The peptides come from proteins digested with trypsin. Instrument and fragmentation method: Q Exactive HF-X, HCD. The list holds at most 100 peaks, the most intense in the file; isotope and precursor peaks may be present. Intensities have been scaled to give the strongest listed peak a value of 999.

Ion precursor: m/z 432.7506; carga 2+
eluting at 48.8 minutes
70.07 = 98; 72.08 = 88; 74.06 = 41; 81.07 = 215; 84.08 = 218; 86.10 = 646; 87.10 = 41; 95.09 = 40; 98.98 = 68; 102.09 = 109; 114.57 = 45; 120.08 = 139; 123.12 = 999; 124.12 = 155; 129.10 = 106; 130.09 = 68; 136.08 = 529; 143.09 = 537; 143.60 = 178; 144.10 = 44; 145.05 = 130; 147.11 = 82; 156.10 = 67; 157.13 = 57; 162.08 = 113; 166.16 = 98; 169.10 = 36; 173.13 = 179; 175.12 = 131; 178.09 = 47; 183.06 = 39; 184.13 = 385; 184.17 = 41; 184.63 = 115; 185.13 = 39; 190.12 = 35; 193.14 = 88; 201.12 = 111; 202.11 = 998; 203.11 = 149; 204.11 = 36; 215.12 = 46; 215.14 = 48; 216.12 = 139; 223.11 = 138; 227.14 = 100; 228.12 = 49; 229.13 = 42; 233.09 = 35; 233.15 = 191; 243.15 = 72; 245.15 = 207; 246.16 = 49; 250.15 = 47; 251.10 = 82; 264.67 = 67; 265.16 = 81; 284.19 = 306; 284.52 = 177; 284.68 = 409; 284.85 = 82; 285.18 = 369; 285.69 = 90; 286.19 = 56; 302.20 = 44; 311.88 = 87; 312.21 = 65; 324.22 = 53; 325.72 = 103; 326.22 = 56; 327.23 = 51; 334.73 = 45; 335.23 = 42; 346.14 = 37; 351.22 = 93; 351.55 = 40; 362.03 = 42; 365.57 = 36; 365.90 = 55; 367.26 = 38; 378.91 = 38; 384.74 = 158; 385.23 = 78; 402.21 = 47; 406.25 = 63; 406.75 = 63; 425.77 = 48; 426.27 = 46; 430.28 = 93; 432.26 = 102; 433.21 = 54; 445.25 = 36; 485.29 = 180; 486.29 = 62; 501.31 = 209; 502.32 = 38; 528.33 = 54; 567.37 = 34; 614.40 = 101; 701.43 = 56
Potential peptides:
* YSIAALAR, 99%
Elemental formula: C39H65N11O11
Explained intensity: 18%
Bond coverage: 6 of 7
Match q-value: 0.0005
What each peak is:
ion	m/z
y1	175.12
y2	246.16
y4	430.28
y5	501.31
y6	614.40
y7	701.43
y7^2+	351.22
b2	251.10
y2-NH3	229.13
b2-H2O	233.09
a2	223.11
imm(L/I)	86.10
imm(Y)	136.08
imm(L/I) iso1	87.10
y5 iso1	502.32